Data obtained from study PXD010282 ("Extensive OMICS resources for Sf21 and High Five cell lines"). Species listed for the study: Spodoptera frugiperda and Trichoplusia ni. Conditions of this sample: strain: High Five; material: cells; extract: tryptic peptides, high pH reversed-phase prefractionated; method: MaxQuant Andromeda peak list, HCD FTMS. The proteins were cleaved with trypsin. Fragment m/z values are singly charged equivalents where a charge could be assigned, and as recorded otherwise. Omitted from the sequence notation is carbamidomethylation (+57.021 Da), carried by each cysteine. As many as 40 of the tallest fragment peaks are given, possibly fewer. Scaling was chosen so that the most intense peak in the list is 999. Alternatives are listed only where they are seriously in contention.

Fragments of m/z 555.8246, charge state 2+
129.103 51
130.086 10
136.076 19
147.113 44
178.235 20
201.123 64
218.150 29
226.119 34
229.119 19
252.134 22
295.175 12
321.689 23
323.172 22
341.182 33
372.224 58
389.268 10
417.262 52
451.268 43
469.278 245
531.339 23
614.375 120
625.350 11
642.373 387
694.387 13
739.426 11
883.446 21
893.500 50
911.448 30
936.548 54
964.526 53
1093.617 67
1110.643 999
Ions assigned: 129.103 -> y1-H2O, 130.086 -> y1-NH3, 147.113 -> y1, 201.123 -> y2-NH3, 218.150 -> y2, 226.119 -> int PQ, 252.134 -> int PPG, 321.689 -> b5++, 323.172 -> int PQP, 372.224 -> y4, 389.268 -> a3, 417.262 -> b3, 469.278 -> y5, 614.375 -> a5, 625.350 -> b5-NH3, 642.373 -> b5, 694.387 -> y7, 739.426 -> b6, 893.500 -> b8, 1110.643 -> precursor
Putative peptide: RFLPQPPGAK
Reliability: very high, 99%
Formula: C52H83N15O12 | Precursor mass error: +0.1 ppm | Matched intensity: 85% | Bond coverage: 5 of 9 | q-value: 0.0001